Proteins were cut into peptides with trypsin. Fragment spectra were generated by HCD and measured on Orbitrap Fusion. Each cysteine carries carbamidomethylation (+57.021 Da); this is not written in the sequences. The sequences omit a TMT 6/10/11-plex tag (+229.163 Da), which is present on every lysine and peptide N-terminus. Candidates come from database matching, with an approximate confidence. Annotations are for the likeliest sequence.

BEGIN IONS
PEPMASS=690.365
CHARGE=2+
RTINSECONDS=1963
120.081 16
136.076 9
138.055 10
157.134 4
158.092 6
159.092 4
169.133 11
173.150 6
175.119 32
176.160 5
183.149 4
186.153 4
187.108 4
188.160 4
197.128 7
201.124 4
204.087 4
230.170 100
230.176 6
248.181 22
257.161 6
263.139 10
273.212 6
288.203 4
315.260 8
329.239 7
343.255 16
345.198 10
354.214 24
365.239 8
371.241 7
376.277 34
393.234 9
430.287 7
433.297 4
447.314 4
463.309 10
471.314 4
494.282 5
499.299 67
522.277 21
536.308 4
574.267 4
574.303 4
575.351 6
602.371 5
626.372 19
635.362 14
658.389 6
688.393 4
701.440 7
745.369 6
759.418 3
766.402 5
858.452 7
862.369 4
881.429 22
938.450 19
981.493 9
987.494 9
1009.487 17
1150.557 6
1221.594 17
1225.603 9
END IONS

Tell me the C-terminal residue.
Arginine (R)

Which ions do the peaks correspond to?
Y immonium (136.076) | y1-NH3 (158.092) | y1 (175.119) | tag ion (230.170) | y2-NH3 (257.161) | y3-NH3 (354.214) | a1 (365.239) | y3 (371.241) | b1 (393.234) | a2 (494.282) | y5 (499.299) | b2 (522.277) | b3 (635.362) | y7 (745.369) | b4 (766.402) | y8 (858.452) | b5 (881.429) | b6 (938.450) | a7 (981.493) | y9 (987.494) | b7 (1009.487)

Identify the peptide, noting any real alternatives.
{"YEIMDGAPVR": "99%"}

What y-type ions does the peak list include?
y1, y3, y5, y7, y8 and y9.

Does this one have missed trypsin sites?
No, none.